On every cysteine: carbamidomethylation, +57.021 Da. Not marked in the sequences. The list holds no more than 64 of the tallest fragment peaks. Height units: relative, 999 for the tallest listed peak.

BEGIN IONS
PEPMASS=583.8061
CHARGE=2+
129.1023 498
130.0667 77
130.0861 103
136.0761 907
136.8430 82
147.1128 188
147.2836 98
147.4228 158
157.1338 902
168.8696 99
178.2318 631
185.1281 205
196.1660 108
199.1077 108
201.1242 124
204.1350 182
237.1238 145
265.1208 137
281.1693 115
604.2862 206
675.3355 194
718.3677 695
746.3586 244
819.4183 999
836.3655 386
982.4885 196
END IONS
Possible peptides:
1. ALYTGTELNGK (99%)
Modified residues: none; Molecular formula: C51H83N13O18; Monoisotopic mass: 1165.5979 Da; Precursor mass error: -0.2 ppm; Observed mass: 1165.598 Da
Peak identities: 147.1128 (y1) | 204.1350 (y2) | 718.3677 (y7) | 819.4183 (y8) | 982.4885 (y9) | 185.1281 (b2) | 129.1023 (y1-H2O) | 130.0861 (y1-NH3) | 157.1338 (a2) | 136.0761 (immonium Y)

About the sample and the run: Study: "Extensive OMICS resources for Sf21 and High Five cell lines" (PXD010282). The study covers Spodoptera frugiperda and Trichoplusia ni. Sample conditions: strain: High Five; material: cells; extract: tryptic peptides, high pH reversed-phase prefractionated; method: MaxQuant Andromeda peak list, HCD FTMS. The proteins underwent trypsin digestion. Fragment peaks have been charge-reduced to 1+ wherever their charge could be determined.